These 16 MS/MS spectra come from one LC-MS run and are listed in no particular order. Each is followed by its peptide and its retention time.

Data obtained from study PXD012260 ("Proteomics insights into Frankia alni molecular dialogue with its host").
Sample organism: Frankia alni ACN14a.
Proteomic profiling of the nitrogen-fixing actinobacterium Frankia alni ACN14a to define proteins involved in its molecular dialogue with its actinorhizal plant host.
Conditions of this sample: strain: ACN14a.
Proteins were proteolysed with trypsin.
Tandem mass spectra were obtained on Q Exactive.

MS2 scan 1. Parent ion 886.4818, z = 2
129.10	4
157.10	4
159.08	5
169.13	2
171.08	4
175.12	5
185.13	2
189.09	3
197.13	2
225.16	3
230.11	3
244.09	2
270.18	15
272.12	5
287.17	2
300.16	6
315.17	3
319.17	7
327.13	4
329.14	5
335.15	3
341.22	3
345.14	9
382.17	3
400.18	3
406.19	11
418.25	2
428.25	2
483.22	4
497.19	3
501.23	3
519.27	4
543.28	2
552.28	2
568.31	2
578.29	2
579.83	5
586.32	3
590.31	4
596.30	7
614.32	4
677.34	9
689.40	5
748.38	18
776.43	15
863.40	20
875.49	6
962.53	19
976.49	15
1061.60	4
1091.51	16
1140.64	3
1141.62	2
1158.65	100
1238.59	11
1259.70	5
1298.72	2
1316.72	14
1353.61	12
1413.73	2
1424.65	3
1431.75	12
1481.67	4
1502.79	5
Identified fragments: 129.10 [a2], 157.10 [b2], 159.08 [internal GT], 169.13 [internal PV-CO], 175.12 [y1], 185.13 [internal LA], 197.13 [internal PV], 244.09 [internal ADG], 270.18 [b3], 300.16 [internal LAD], 319.17 [y3], 341.22 [b4], 345.14 [internal ADGT], 418.25 [y4], 579.83 [y12++], 586.32 [a7], 596.30 [b7-H2O], 614.32 [b7], 689.40 [y7], 776.43 [y8], 875.49 [y9], 962.53 [y10], 1061.60 [y11], 1140.64 [y12-H2O], 1141.62 [y12-NH3], 1158.65 [y12], 1259.70 [y13], 1298.72 [y14-H2O], 1316.72 [y14], 1413.73 [y15-H2O], 1431.75 [y15], 1502.79 [y16]
Peptide candidates:
- GVLADGTPVSVSGTLVGSR (almost certain)
Likely also present: STTGADFDLDASAIAC[+57.0215]R (2+, m/z 885.90): 189.09 [b2], 335.15 [y2], 406.19 [y3], 519.27 [y4], 590.31 [y5], 677.34 [y6], 748.38 [y7], 863.40 [y8], 976.49 [y9], 1091.51 [y10], 1238.59 [y11], 1353.61 [y12], 1424.65 [y13], 1481.67 [y14]
RT: 49.9 min

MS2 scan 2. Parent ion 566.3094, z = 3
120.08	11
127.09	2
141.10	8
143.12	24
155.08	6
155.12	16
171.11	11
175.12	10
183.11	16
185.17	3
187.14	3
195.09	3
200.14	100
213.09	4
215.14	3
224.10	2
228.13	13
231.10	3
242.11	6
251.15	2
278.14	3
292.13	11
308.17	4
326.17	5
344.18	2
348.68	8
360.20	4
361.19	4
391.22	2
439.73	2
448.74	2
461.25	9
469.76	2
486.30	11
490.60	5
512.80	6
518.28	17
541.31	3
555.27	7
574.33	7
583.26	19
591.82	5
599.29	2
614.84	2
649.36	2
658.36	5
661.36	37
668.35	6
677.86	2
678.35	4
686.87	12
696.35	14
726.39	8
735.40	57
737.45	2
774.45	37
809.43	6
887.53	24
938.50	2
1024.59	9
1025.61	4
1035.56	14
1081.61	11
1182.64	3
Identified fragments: 120.08 [imm. F], 127.09 [internal PG-CO], 155.08 [internal PG], 175.12 [y1], 187.14 [internal LT-CO], 195.09 [internal GH], 200.14 [a2], 215.14 [internal LT], 224.10 [internal PGS-H2O], 228.13 [b2], 242.11 [internal PGS], 251.15 [internal HL], 308.17 [internal GHL], 360.20 [y3], 461.25 [y4], 490.60 [y14+++], 512.80 [y9++], 541.31 [y10++], 574.33 [y5], 583.26 [internal PGSFGH], 614.84 [y11++], 649.36 [y12-H2O++], 658.36 [y12++], 661.36 [y6], 677.86 [y13-H2O++], 686.87 [y13++], 726.39 [y14-H2O++], 735.40 [y14++], 774.45 [y7], 887.53 [y8], 1024.59 [y9], 1081.61 [y10]
Peptide candidates:
- NIPGSFGHLISLTANR (almost certain)
RT: 51.6 min

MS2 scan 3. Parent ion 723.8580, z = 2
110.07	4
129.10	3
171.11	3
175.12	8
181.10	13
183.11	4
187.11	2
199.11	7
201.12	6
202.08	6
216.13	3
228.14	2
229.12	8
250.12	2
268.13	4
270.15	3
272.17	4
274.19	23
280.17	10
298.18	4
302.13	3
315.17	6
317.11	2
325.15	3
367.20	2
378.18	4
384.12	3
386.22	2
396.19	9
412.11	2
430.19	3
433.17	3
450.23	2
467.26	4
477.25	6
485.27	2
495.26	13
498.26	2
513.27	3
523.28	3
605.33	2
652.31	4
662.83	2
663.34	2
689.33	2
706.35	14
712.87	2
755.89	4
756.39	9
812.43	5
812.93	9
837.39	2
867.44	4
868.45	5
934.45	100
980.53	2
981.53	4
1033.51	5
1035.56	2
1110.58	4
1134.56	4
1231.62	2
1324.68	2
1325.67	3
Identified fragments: 171.11 [internal PT-CO], 175.12 [y1], 181.10 [internal PT-H2O], 183.11 [internal TV-H2O], 199.11 [internal PT], 201.12 [internal TV], 274.19 [y2], 280.17 [internal PTV-H2O], 298.18 [internal PTV], 396.19 [b5-H2O], 485.27 [a6], 495.26 [b6-H2O], 513.27 [b6], 689.33 [y6-NH3], 706.35 [y6], 837.39 [y7], 934.45 [y8], 1033.51 [y9], 1134.56 [y10], 1231.62 [y11]
Peptide candidates:
- AGSPTVPMPGYDVR (almost certain)
Likely also present: LDSNIISVDVELSKEHNPR (3+, m/z 722.38): 229.12 [b2], 272.17 [y2], 386.22 [y3], 430.19 [b4], 523.28 [y4], 867.44 [y7], 980.53 [y8]
RT: 41.4 min

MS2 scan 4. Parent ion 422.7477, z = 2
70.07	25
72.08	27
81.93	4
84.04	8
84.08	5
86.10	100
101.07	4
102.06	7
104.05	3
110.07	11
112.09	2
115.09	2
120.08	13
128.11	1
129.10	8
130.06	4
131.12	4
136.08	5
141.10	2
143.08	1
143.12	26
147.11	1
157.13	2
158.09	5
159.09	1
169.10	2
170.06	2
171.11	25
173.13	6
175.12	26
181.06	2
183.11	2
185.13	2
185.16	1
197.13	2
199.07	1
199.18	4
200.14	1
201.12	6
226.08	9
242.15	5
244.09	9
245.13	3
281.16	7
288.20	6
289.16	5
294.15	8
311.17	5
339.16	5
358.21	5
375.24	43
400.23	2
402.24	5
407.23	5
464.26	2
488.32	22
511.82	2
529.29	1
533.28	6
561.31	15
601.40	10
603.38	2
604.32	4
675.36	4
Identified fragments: 84.04 [imm. E-H2O], 86.10 [imm. L/I], 102.06 [a1], 112.09 [imm. R-NH3], 158.09 [y1-NH3], 173.13 [internal LS-CO], 175.12 [y1], 183.11 [internal LS-H2O], 201.12 [internal LS], 226.08 [b2-H2O], 244.09 [b2], 288.20 [y2], 339.16 [b3-H2O], 358.21 [y3-NH3], 375.24 [y3], 488.32 [y4], 601.40 [y5]
Peptide candidates:
- ENLLSLR (almost certain)
Likely also present: GLAAMLGGR (2+, m/z 423.24): 171.11 [b2], 242.15 [b3], 289.16 [y3], 402.24 [y4], 533.28 [y5], 604.32 [y6], 675.36 [y7]
RT: 41.9 min

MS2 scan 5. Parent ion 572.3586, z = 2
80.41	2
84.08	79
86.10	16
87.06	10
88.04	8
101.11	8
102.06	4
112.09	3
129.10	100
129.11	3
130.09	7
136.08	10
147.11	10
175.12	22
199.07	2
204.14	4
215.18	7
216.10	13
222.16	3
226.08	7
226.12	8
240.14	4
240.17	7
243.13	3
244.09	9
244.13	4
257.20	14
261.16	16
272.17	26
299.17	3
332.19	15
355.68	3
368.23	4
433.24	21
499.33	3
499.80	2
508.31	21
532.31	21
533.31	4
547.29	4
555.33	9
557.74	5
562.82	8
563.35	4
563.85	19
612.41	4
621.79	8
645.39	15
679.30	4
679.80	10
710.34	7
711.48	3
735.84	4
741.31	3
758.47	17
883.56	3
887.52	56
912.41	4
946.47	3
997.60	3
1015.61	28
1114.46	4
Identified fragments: 84.08 [imm. K-NH3], 86.10 [imm. L/I], 101.11 [a1], 102.06 [imm. E], 129.10 [y1-H2O], 130.09 [y1-NH3], 147.11 [y1], 204.14 [y2], 240.17 [b2-NH3], 243.13 [internal EL], 244.13 [y3-NH3], 257.20 [b2], 261.16 [y3], 332.19 [y4], 368.23 [b3-H2O], 433.24 [y5], 499.33 [b4], 499.80 [y10-NH3++], 508.31 [y10++], 532.31 [y6], 563.35 [parent-H2O++], 563.85 [parent-NH3++], 612.41 [b5], 645.39 [y7], 711.48 [b6], 758.47 [y8], 883.56 [b8], 887.52 [y9], 997.60 [b10], 1015.61 [y10]
Peptide candidates:
- KKELLVTAGGK (almost certain)
RT: 13.7 min

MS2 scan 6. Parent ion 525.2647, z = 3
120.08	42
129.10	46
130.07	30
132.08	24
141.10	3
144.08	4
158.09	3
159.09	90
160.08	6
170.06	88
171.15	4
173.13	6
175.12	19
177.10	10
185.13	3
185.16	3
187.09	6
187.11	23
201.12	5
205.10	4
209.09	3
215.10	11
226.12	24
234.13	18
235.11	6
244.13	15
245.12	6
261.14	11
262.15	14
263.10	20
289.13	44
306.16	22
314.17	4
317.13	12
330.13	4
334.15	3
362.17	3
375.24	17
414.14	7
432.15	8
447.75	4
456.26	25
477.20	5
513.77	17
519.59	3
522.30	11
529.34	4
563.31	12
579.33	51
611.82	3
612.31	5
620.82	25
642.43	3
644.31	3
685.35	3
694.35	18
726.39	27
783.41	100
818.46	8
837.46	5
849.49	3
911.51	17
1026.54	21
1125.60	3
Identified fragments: 120.08 [imm. F], 158.09 [y1-NH3], 159.09 [imm. W], 173.13 [internal LS-CO], 175.12 [y1], 177.10 [internal GF-CO], 187.11 [internal DV-CO], 201.12 [internal LS], 205.10 [internal GF], 215.10 [internal DV], 235.11 [internal FD-CO], 245.12 [y2-NH3], 262.15 [y2], 263.10 [internal FD], 306.16 [a2], 330.13 [internal DVD], 334.15 [b2], 362.17 [internal FDV], 375.24 [y3], 447.75 [y8-NH3++], 456.26 [y8++], 477.20 [internal FDVD], 513.77 [y9++], 519.59 [parent-NH3+++], 522.30 [y4], 563.31 [y10++], 579.33 [y5], 611.82 [y11-H2O++], 612.31 [y11-NH3++], 620.82 [y11++], 685.35 [y12-H2O++], 694.35 [y12++], 726.39 [y6], 783.41 [y7], 911.51 [y8], 1026.54 [y9], 1125.60 [y10]
Peptide candidates:
- WFDVDKGFGFLSR (almost certain)
RT: 56.1 min

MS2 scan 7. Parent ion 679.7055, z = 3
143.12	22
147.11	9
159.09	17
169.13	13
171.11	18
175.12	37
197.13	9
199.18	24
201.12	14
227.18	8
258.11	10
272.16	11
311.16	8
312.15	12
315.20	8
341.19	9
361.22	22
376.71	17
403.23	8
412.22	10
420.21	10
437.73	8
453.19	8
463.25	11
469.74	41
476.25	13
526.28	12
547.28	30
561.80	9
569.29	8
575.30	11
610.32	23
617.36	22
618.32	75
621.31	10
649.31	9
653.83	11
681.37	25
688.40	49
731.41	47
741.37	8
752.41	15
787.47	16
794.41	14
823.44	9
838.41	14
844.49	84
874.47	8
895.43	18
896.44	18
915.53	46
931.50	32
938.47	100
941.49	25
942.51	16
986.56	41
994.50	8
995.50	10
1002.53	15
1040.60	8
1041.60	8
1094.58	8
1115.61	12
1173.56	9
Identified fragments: 143.12 [a2], 171.11 [b2], 175.12 [y1], 258.11 [internal AAD], 272.16 [internal VAT], 341.19 [b7++], 376.71 [b8++], 403.23 [y3], 412.22 [b9++], 469.74 [b10++], 526.28 [b11++], 561.80 [b12++], 610.32 [b6], 617.36 [y5], 681.37 [b7], 688.40 [y6], 752.41 [b8], 787.47 [y7], 823.44 [b9], 844.49 [y8], 915.53 [y9], 938.47 [b10], 986.56 [y10]
Peptide candidates:
- AVRDPAAAADIAAGVATLVER (almost certain)
Likely also present: LIDDSKVVAVVGPMFSGATK (3+, m/z 678.70): 147.11 [y1], 227.18 [b2], 463.25 [y5], 838.41 [y8], 895.43 [y9], 994.50 [y10], 1040.60 [b10]
RT: 54.8 min

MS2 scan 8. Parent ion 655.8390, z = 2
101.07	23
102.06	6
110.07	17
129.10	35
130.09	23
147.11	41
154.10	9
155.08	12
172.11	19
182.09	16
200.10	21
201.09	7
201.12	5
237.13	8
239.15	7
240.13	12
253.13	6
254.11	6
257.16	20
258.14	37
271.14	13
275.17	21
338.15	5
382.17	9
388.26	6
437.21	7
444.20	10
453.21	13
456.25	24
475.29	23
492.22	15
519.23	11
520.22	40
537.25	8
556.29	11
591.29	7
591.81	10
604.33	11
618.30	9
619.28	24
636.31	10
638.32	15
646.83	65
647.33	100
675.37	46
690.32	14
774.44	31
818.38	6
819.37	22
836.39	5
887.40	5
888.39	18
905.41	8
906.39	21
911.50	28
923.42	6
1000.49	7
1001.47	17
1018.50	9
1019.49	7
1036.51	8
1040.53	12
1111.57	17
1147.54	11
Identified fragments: 101.07 [a1], 102.06 [imm. E], 110.07 [imm. H], 129.10 [y1-H2O], 130.09 [y1-NH3], 147.11 [y1], 172.11 [a2], 182.09 [b2-H2O], 200.10 [b2], 201.09 [internal AE], 201.12 [internal SL], 237.13 [internal HV], 253.13 [b3-H2O], 254.11 [b3-NH3], 257.16 [y2-H2O], 258.14 [y2-NH3], 271.14 [b3], 275.17 [y2], 338.15 [internal AEH], 382.17 [b4-H2O], 388.26 [y3], 437.21 [internal AEHV], 453.21 [b9-H2O++], 456.25 [y8++], 475.29 [y4], 519.23 [b5-H2O], 520.22 [b5-NH3], 537.25 [b5], 556.29 [y10++], 591.81 [y11++], 604.33 [y5], 618.30 [b6-H2O], 619.28 [b6-NH3], 636.31 [b6], 646.83 [parent-H2O++], 647.33 [parent-NH3++], 675.37 [y6], 690.32 [b7-NH3], 774.44 [y7], 818.38 [b8-H2O], 819.37 [b8-NH3], 836.39 [b8], 905.41 [b9-H2O], 906.39 [b9-NH3], 911.50 [y8], 923.42 [b9], 1018.50 [b10-H2O], 1019.49 [b10-NH3], 1036.51 [b10], 1040.53 [y9], 1111.57 [y10], 1147.54 [b11-NH3]
Peptide candidates:
- QAAEHVAESLQK (almost certain)
RT: 17.8 min

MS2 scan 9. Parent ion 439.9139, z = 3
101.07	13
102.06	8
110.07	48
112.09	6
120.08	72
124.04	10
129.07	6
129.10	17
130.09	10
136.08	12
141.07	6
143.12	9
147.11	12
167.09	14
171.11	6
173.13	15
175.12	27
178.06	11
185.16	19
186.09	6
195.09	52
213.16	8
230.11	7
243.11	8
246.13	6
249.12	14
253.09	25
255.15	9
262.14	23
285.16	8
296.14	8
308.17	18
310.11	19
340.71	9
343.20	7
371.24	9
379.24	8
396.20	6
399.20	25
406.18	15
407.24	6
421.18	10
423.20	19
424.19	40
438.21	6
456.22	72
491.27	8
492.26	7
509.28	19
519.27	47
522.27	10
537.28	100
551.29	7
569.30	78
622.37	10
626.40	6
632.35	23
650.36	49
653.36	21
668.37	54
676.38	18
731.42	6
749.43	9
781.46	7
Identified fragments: 101.07 [internal GA-CO], 110.07 [imm. H], 129.07 [internal GA], 129.10 [y1-H2O], 130.09 [y1-NH3], 143.12 [internal LG-CO], 147.11 [y1], 167.09 [a2], 171.11 [internal LG], 185.16 [internal IV-CO], 195.09 [b2], 213.16 [internal IV], 230.11 [internal TGA], 253.09 [internal HD], 262.14 [y2], 285.16 [y5++], 296.14 [b3], 308.17 [internal LGH], 310.11 [internal GHD], 343.20 [internal TGAL], 396.20 [a5], 399.20 [y3], 406.18 [b5-H2O], 407.24 [internal VLGH], 423.20 [internal LGHD], 424.19 [b5], 438.21 [y4-H2O], 456.22 [y4], 509.28 [a6], 519.27 [b6-H2O], 537.28 [b6], 551.29 [y5-H2O], 569.30 [y5], 622.37 [a7], 632.35 [b7-H2O], 650.36 [b7], 668.37 [y6], 731.42 [b8-H2O], 749.43 [b8], 781.46 [y7]
Peptide candidates:
- GHTGALIVLGHDK (almost certain)
RT: 24.6 min

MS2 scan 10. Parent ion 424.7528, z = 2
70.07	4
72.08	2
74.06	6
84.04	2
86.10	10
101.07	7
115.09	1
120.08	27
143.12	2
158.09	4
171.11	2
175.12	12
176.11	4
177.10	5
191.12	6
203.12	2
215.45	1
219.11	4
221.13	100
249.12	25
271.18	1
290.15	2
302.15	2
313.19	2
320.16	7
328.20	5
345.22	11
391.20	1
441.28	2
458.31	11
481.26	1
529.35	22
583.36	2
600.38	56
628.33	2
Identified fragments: 74.06 [a1], 86.10 [imm. L/I], 120.08 [imm. F], 143.12 [internal IG-CO], 158.09 [y1-NH3], 171.11 [internal IG], 175.12 [y1], 191.12 [internal FA-CO], 219.11 [internal FA], 221.13 [a2], 249.12 [b2], 271.18 [y2-NH3], 290.15 [internal FAA], 302.15 [b3-H2O], 313.19 [internal AAIG], 320.16 [b3], 328.20 [y3-NH3], 345.22 [y3], 391.20 [b4], 441.28 [y4-NH3], 458.31 [y4], 529.35 [y5], 583.36 [y6-NH3], 600.38 [y6]
Peptide candidates:
- TFAAIGIR (almost certain)
RT: 40.0 min

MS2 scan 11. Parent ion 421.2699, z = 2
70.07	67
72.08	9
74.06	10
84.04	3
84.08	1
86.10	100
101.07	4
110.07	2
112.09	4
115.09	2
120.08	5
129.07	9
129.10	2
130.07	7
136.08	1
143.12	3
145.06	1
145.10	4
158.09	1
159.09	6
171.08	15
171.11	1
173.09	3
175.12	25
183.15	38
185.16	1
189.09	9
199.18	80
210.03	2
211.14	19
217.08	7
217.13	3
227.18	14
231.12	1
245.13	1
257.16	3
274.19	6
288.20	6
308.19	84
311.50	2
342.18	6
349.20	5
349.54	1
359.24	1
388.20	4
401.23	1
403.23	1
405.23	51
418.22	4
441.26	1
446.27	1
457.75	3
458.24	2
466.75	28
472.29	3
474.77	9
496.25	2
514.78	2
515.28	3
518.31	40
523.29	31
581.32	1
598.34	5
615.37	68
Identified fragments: 70.07 [imm. P], 72.08 [imm. V], 86.10 [imm. L/I], 112.09 [imm. R-NH3], 158.09 [y1-NH3], 175.12 [y1], 183.15 [internal LP-CO], 199.18 [a2], 211.14 [internal LP], 227.18 [b2], 231.12 [internal MV], 245.13 [internal LM], 257.16 [y2-NH3], 274.19 [y2], 308.19 [y5++], 342.18 [internal PLM], 388.20 [y3-NH3], 405.23 [y3], 441.26 [internal PLMV], 518.31 [y4], 598.34 [y5-NH3], 615.37 [y5]
Peptide candidates:
- LLPLMVR (almost certain)
RT: 49.0 min

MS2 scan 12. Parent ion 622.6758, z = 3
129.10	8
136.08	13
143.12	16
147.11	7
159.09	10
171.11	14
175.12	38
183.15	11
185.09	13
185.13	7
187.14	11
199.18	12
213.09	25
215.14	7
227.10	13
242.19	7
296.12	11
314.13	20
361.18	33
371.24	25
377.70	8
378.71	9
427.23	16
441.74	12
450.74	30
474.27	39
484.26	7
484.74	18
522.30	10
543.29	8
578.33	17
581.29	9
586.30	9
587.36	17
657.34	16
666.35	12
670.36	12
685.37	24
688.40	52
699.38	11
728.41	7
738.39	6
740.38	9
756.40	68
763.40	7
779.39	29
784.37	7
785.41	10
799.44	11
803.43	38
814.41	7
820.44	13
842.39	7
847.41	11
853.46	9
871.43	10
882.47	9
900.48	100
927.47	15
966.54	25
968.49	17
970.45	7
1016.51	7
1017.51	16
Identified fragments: 136.08 [imm. Y], 143.12 [a2], 171.11 [b2], 175.12 [y1], 185.09 [internal PD-CO], 185.13 [internal AL], 187.14 [internal LT-CO], 213.09 [internal PD], 215.14 [internal LT], 296.12 [internal PDT-H2O], 314.13 [internal PDT], 361.18 [y3], 378.71 [b7++], 427.23 [b8++], 441.74 [y8-H2O++], 450.74 [y8++], 474.27 [y4], 522.30 [b5], 587.36 [y5], 685.37 [b6], 688.40 [y6], 728.41 [a7], 738.39 [b7-H2O], 756.40 [b7], 785.41 [y7-H2O], 803.43 [y7], 853.46 [b8], 882.47 [y8-H2O], 900.48 [y8], 966.54 [b9]
Peptide candidates:
- VALTHYAPIPDTLIGER (almost certain)
RT: 50.2 min

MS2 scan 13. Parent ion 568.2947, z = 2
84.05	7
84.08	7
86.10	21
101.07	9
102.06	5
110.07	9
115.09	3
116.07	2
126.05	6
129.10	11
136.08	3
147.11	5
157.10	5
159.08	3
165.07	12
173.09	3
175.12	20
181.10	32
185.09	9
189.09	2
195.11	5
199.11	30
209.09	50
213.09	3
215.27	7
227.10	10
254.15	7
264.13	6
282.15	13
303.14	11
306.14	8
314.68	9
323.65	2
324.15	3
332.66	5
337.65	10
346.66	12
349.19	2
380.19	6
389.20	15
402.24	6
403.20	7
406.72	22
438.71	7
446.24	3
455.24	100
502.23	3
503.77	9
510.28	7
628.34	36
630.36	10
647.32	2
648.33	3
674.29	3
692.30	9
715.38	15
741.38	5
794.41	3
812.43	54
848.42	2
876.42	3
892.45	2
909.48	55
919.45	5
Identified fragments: 84.05 [imm. E-H2O], 101.07 [imm. Q], 102.06 [a1], 157.10 [internal PS-CO], 175.12 [y1], 185.09 [internal PS], 195.11 [internal PP], 199.11 [a2], 209.09 [b2-H2O], 227.10 [b2], 264.13 [internal PPS-H2O], 282.15 [internal PPS], 306.14 [b3-H2O], 314.68 [y5++], 324.15 [b3], 349.19 [y6-H2O++], 402.24 [y3], 403.20 [b4-H2O], 406.72 [y7++], 446.24 [y8-H2O++], 455.24 [y8++], 503.77 [y9++], 628.34 [y5], 715.38 [y6], 794.41 [y7-H2O], 812.43 [y7], 892.45 [y8-NH3], 909.48 [y8]
Peptide candidates:
- EPPPSPEQVR (highly likely)
RT: 20.2 min

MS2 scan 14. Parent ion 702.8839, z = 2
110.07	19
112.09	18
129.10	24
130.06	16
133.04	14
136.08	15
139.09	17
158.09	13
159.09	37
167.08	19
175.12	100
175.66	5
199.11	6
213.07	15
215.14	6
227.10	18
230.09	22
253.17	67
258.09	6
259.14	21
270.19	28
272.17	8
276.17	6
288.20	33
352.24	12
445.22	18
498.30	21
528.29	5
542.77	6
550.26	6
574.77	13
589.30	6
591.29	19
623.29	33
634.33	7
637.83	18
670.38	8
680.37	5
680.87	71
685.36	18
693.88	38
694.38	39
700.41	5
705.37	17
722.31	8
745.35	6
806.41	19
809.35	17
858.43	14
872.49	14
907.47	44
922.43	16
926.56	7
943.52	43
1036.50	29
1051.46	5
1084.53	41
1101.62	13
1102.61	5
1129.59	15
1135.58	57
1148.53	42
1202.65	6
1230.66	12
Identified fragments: 112.09 [imm. R-NH3], 158.09 [y1-NH3], 159.09 [imm. W], 175.12 [y1], 253.17 [b2-NH3], 259.14 [y2-NH3], 270.19 [b2], 276.17 [y2], 352.24 [b3-NH3], 445.22 [y3-NH3], 498.30 [b4], 634.33 [y5], 637.83 [y11-NH3++], 693.88 [parent-H2O++], 694.38 [parent-H2O++ isotope], 700.41 [b6], 705.37 [y6], 806.41 [y7], 872.49 [b8], 907.47 [y8], 943.52 [b9], 1036.50 [y9], 1129.59 [b10], 1135.58 [y10], 1202.65 [a11], 1230.66 [b11]
Peptide candidates:
- LRVETTATAWTR (almost certain)
RT: 32.1 min

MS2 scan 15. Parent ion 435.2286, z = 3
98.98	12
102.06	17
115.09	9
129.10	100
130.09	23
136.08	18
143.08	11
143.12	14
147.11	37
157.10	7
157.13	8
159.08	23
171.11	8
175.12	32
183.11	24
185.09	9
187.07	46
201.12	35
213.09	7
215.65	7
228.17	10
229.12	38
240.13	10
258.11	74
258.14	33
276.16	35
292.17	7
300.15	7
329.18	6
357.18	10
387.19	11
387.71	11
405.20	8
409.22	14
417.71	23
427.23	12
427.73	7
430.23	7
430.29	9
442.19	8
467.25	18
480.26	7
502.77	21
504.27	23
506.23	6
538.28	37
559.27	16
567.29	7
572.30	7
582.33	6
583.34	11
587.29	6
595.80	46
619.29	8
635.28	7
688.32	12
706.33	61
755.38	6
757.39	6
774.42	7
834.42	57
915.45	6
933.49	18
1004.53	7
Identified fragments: 102.06 [imm. E], 115.09 [internal AA-CO], 129.10 [y1-H2O], 130.09 [y1-NH3], 143.08 [internal AA], 143.12 [internal AV-CO], 147.11 [y1], 159.08 [internal DA-CO], 171.11 [internal AV], 187.07 [internal DA], 201.12 [a2], 228.17 [internal VK], 229.12 [b2], 258.11 [internal DAA], 258.14 [y2-H2O], 276.16 [y2], 300.15 [b3], 357.18 [internal DAAV], 387.19 [y3-H2O], 405.20 [y3], 417.71 [y7++], 430.23 [internal VKSD], 467.25 [y8++], 502.77 [y9++], 504.27 [y4], 538.28 [y10++], 587.29 [y11-NH3++], 595.80 [y11++], 619.29 [y5], 688.32 [y6-H2O], 706.33 [y6], 834.42 [y7], 933.49 [y8], 1004.53 [y9]
Peptide candidates:
- IDAAVKSDVEEK (almost certain)
Likely also present: DRYAETSAYAR (3+, m/z 434.87): 175.12 [y1], 480.26 [y4], 506.23 [b4], 567.29 [y5], 635.28 [b5]
RT: 18.2 min

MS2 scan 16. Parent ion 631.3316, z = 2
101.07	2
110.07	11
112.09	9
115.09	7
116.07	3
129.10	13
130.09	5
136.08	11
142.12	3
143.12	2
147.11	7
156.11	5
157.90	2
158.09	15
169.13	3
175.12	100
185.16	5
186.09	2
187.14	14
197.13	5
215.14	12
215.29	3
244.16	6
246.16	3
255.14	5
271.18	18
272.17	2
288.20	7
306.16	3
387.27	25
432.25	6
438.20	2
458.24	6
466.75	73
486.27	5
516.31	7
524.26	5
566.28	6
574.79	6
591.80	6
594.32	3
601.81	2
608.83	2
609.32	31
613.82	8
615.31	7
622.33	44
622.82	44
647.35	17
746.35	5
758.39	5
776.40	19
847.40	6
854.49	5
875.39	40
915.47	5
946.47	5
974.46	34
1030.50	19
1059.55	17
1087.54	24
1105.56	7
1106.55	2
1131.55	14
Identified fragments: 112.09 [imm. R-NH3], 158.09 [y1-NH3], 175.12 [y1], 187.14 [a2], 197.13 [b2-H2O], 215.14 [b2], 271.18 [y2-NH3], 288.20 [y2], 387.27 [y3], 438.20 [b7++], 458.24 [y7-NH3++], 466.75 [y7++], 486.27 [b4], 516.31 [y4], 524.26 [y8++], 566.28 [y9-NH3++], 574.79 [y9++], 615.31 [b5], 622.33 [parent-H2O++], 622.82 [parent-NH3++], 647.35 [y5], 746.35 [b6], 776.40 [y6], 847.40 [a7], 875.39 [b7], 915.47 [y7-NH3], 946.47 [a8], 974.46 [b8], 1030.50 [y8-NH3], 1059.55 [a9], 1087.54 [b9], 1131.55 [y9-NH3]
Peptide candidates:
- LTDREMEVLR (almost certain)
RT: 30.0 min